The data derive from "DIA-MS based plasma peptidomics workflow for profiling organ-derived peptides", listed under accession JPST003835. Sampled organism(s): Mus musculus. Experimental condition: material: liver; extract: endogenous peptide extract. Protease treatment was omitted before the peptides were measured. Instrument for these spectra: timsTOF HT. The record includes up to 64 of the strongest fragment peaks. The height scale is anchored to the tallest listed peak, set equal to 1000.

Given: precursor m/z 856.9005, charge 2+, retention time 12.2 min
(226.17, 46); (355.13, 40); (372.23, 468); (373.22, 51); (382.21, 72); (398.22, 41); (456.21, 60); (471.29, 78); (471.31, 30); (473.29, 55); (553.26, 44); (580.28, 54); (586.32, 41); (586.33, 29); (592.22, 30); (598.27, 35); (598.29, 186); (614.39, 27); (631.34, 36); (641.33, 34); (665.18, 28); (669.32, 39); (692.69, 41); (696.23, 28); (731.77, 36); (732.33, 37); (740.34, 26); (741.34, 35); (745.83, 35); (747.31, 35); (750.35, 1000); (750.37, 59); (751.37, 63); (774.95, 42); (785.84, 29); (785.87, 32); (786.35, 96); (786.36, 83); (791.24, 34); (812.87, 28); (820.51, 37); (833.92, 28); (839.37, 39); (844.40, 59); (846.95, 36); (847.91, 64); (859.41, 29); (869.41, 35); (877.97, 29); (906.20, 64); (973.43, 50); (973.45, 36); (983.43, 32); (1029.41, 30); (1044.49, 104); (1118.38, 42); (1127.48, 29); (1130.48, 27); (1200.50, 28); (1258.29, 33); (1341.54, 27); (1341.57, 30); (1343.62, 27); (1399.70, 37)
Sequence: AAAPASEAAEEEDVPKQ [firm]
Mods: none; Calculated mass: 1711.7901 Da; Error: -2.1 ppm; Bond coverage: 10 of 16; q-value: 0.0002; Source protein: Large ribosomal subunit protein bL12m (Mrpl12, Q9DB15); Protein positions: 111-127; Protein's organism: Mus musculus; Neutral mass: 1711.786 Da
Fragment ions:
372.23 → y3
382.21 → b5
456.21 → int PASEA
471.29 → y4
580.28 → b7-18
586.32 → y5
598.29 → b7
641.33 → a8
669.32 → b8
741.34 → y14-18^2
750.35 → y14^2
785.87 → y15^2
812.87 → y16-17^2
844.40 → y7
847.91 → p-18^2
869.41 → b10
973.45 → y8
1044.49 → y9
1127.48 → b12
1341.57 → b14